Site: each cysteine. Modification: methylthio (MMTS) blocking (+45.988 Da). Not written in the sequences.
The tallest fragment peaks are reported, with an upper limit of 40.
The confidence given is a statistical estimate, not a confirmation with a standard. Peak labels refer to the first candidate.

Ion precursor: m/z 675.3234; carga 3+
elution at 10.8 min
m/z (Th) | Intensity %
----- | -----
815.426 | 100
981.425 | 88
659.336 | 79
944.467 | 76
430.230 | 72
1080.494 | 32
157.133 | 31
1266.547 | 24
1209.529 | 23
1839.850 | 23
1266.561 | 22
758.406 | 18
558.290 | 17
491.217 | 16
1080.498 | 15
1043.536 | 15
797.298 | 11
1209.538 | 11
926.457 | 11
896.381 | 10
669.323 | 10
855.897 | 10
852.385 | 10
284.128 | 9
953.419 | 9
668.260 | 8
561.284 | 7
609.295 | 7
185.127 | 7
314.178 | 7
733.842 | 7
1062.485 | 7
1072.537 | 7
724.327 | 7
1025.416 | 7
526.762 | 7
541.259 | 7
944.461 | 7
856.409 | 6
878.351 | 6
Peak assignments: 430.230 -> y4, 558.290 -> y5 +Q, 659.336 -> y6 +T, 758.406 -> y7 +V, 815.426 -> y8 +G, 944.467 -> y9 +E, 1043.536 -> y10 +V, 855.897 -> y16++, 1839.850 -> y17 +E, 185.127 -> b2 +AI, 609.295 -> b6, 724.327 -> b7 +D, 852.385 -> b8 +Q, 981.425 -> b9 +E, 491.217 -> b9++, 1080.494 -> b10 +V, 1209.538 -> b11 +E, 1266.561 -> b12 +G, 733.842 -> b14++ +VT, 541.259 -> y5-NH3, 926.457 -> y9-H2O, 1062.485 -> b10-H2O, 157.133 -> a2, 669.323 -> precursor-H2O+++
Candidate: AIEASHDQEVEGVTQPGEK - confident
Formula: C84H134N24O34 | Theoretical neutral mass: 2022.9494 Da | Precursor error: -0.5 ppm | Bonds covered: 12 of 18 | Order not fixed by the main ion series: A1-I2, A4-H6, P16-K19

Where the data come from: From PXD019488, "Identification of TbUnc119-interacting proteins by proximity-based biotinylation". Derived from Trypanosoma brucei. Digestion: trypsin. Instrument used: TripleTOF 5600.